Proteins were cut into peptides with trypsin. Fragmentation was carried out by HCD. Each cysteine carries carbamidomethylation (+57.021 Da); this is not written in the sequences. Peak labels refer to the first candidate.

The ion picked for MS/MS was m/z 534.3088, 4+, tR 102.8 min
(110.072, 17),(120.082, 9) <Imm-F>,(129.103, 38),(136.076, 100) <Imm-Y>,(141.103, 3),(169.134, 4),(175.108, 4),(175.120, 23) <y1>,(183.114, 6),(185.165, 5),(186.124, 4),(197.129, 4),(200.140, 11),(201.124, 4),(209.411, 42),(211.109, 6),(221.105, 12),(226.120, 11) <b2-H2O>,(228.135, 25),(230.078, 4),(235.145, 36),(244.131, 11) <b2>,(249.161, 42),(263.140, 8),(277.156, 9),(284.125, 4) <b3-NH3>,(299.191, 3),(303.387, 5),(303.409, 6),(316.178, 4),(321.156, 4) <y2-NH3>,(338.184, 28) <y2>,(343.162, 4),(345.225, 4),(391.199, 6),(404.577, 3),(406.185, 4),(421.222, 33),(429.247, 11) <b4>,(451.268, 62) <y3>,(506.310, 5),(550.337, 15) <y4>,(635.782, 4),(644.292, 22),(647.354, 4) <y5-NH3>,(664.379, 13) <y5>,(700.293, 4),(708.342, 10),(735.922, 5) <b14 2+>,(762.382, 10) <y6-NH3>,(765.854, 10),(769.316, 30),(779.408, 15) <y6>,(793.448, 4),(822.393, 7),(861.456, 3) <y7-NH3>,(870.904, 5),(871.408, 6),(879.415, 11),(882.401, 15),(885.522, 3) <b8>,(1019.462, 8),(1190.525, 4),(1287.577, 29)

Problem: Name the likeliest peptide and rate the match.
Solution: KDGKPVFLKGSVVDNVLYR (confidence 99%)

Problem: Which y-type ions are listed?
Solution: y1, y2, y3, y4, y5 and y6.

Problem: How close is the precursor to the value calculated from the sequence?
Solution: The mass error is +5.4 ppm, as the calculated m/z is 534.3059.

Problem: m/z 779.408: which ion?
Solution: At m/z 779.408: y6, corresponding to the last 6 residues (DNVLYR), charge 1+.